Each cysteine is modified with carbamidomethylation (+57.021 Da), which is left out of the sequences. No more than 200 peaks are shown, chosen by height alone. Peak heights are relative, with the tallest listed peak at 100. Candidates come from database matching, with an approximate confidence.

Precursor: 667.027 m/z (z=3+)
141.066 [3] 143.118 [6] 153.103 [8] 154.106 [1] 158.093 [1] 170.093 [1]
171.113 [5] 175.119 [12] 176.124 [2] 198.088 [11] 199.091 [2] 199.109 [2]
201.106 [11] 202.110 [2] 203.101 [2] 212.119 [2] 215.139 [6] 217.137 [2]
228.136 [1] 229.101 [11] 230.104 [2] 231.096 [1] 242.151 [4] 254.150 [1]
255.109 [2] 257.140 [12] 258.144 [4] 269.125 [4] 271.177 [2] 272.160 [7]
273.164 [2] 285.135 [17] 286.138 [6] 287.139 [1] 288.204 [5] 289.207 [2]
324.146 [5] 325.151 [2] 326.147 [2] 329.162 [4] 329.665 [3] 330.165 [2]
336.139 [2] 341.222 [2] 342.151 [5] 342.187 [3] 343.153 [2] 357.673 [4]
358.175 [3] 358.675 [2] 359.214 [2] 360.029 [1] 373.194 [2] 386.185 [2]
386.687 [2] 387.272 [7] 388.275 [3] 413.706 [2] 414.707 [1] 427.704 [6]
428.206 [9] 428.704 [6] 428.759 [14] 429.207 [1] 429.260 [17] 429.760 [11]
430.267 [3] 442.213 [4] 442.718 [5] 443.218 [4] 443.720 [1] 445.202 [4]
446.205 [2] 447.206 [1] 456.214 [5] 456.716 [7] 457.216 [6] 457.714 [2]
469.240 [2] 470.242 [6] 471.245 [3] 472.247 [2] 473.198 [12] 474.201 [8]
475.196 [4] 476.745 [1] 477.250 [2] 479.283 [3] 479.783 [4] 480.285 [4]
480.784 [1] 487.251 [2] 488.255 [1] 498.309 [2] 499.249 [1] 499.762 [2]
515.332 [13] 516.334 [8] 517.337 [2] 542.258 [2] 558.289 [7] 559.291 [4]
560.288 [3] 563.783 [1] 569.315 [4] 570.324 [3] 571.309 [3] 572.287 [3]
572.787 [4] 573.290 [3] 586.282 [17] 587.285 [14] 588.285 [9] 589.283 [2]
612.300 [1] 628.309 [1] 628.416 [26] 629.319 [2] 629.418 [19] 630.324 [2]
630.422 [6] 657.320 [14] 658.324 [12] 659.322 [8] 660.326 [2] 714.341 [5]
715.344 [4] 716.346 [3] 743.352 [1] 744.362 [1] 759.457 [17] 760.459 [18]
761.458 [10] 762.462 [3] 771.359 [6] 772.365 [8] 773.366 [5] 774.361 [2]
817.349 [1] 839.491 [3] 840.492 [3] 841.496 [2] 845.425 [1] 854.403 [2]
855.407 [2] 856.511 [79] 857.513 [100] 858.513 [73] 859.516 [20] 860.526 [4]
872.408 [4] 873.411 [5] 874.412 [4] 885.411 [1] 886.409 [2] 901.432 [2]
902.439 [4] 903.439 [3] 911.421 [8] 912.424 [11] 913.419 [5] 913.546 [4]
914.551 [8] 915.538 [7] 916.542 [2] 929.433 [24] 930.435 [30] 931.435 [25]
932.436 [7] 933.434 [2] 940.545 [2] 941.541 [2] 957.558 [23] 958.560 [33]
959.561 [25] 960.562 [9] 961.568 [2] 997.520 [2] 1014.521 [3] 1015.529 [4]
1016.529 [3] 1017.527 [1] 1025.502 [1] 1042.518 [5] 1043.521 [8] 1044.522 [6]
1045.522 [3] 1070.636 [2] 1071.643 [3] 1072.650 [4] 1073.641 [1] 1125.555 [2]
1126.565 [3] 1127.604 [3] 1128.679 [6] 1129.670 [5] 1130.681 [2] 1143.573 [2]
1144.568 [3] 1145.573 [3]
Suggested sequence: HFGMIAGGTGITPMLQVIR
P(correct): 0.99
Mods: none | Chemical formula: C89H147N25O23S2 | Intensity explained: 44% | Bond coverage: 16 of 18 | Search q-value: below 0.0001 | Protein's organism: Gibberella zeae | Measured neutral mass: 1998.059 Da
Peak assignments: y7 at 856.511; y5 at 628.416; b10 at 929.433; y8 at 957.558; y5+i at 629.418; b5 at 586.282; y6 at 759.457; b2 at 285.135; b6 at 657.320; y7²⁺ at 428.759; y4 at 515.332; y1 at 175.119; a2 at 257.140; b6+i at 658.324; b4 at 473.198; int. PM at 229.101; int. PM-CO at 201.106; y4+i at 516.334; b10-H2O at 911.421; b6+2i at 659.322; b4+i at 474.201; y3 at 387.272; int. TGI at 272.160; a5 at 558.289; int. PMLQ at 470.242; b9-H2O²⁺ at 427.704; y5+2i at 630.422; b8 at 771.359; b2+i at 286.138; int. IT at 215.139; int. GI-CO at 143.118; int. GI at 171.113; b10-H2O²⁺ at 456.214; b7 at 714.341; b11 at 1042.518; b3-H2O at 324.146; y2 at 288.204; b7+i at 715.344; a5+i at 559.291; int. PMLQV at 569.315; a2+i at 258.144; b9 at 872.408; b7²⁺ at 357.673; a4 at 445.202; b6²⁺ at 329.162; int. LQ at 242.151; b7²⁺+i at 358.175; int. PMLQ+i at 471.245; y8²⁺ at 479.283; y7-NH3 at 839.491; y3+i at 388.275; a11 at 1014.521; int. PML at 342.187; b12²⁺ at 572.287; b7+2i at 716.346; int. MLQ at 373.194; a10 at 901.432; y4+2i at 517.337; y2-NH3 at 271.177; y4-NH3 at 498.309; int. PM+i at 230.104; int. TGI+i at 273.164; int. FGM at 336.139; int. LQV at 341.222; int. PMLQ+2i at 472.247; int. TP at 199.109; int. PM-CO+i at 202.110; b12-H2O at 1125.555; y9 at 1070.636; b7²⁺+2i at 358.675; b6+3i at 660.326; y1+i at 176.124; b3-H2O+i at 325.151; b9-H2O at 854.403; y2+i at 289.207; b12 at 1143.573; b8²⁺ at 386.185; b2+2i at 287.139; int. QV at 228.136; int. TGI-H2O at 254.150; y1-NH3 at 158.093

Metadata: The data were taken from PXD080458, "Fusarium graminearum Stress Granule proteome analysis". The sample is from Fusarium graminearum. Sample conditions: extract: stress granule-enriched fraction. Digested with trypsin. These spectra were measured on Q Exactive.